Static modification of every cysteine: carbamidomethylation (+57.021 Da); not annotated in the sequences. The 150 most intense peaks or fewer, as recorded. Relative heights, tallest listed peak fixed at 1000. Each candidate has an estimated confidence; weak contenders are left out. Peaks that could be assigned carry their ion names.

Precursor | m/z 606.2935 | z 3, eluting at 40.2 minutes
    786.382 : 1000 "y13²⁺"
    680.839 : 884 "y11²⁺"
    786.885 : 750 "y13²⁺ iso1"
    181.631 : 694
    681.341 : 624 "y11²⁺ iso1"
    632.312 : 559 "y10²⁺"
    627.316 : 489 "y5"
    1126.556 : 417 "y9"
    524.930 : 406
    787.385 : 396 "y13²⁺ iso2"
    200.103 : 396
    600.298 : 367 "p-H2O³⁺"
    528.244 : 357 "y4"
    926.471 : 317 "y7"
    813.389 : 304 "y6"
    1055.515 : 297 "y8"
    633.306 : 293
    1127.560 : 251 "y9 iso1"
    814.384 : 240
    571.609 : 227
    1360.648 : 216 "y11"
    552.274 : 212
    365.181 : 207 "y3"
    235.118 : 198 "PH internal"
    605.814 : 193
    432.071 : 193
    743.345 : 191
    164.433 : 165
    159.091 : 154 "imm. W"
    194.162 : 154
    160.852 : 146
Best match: SGTPNPHAELWVYSMK
ID confidence: confident, 99%
Competing matches: none in contention
Mods: none | Elemental formula: C82H121N21O24S | Theoretical neutral mass: 1815.8614 Da | Precursor error: -1.5 ppm | Intensity explained: 69% | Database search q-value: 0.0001 | Organism: Saccharomyces cerevisiae | Order taken from the database: S1-T3, P4-N5, S14-K16

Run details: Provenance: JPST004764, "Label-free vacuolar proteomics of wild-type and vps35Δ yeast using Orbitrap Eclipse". The sample is from Saccharomyces cerevisiae. Peptides were generated by digestion with trypsin. MS/MS on Orbitrap Eclipse, fragmentation by HCD.